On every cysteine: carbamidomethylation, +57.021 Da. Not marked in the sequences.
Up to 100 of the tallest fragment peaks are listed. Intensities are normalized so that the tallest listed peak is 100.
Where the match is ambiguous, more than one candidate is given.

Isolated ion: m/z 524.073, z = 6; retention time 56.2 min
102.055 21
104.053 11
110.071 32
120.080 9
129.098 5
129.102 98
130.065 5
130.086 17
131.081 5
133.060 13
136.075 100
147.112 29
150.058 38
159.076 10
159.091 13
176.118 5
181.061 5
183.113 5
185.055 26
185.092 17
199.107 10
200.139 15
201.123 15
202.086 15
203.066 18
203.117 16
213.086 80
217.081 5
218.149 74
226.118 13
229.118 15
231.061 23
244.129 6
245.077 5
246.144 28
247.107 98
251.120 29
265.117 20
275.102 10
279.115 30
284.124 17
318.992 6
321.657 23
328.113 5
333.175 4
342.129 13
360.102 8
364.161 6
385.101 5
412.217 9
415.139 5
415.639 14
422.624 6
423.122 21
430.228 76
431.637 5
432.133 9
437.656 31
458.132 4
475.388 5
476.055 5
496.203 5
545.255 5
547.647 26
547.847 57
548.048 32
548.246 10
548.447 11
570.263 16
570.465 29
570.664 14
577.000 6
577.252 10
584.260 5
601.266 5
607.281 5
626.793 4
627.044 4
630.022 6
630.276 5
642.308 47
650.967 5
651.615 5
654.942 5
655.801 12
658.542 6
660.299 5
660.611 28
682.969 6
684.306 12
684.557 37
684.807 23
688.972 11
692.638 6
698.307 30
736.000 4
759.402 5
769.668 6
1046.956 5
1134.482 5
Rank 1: EYIDDEDDKKPEDWDKPEHIPDPDAK (prob. 60%); else other (prob. 40%)
Measured neutral mass: 3138.394 Da
Peak assignments: 147.11 [y1], 218.15 [y2], 333.18 [y3], 430.23 [y4], 545.26 [y5], 642.31 [y6], 321.66 [y6++], 475.39 [y24^6], 129.10 [y1-H2O], 130.09 [y1-NH3], 200.14 [y2-H2O], 201.12 [y2-NH3], 412.22 [y4-H2O], 275.10 [b2-H2O], 102.06 [a1], 265.12 [a2], 284.12 [int. PDA], 328.11 [int. DPD], 342.13 [int. PED], 360.10 [int. DDE], 364.16 [int. PEH], 496.20 [int. PDPDA], 110.07 [H immonium], 136.08 [Y immonium], 159.09 [W immonium]

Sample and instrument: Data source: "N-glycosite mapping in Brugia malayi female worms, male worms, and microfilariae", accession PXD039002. Derived from Brugia malayi. Recorded for this sample: material: whole worms; time: adult female; treatment: PNGase F deglycosylation in 18O water; extract: total tryptic peptides (no enrichment). The digest was prepared with trypsin. Instrument used: Q Exactive. Fragmentation used: HCD.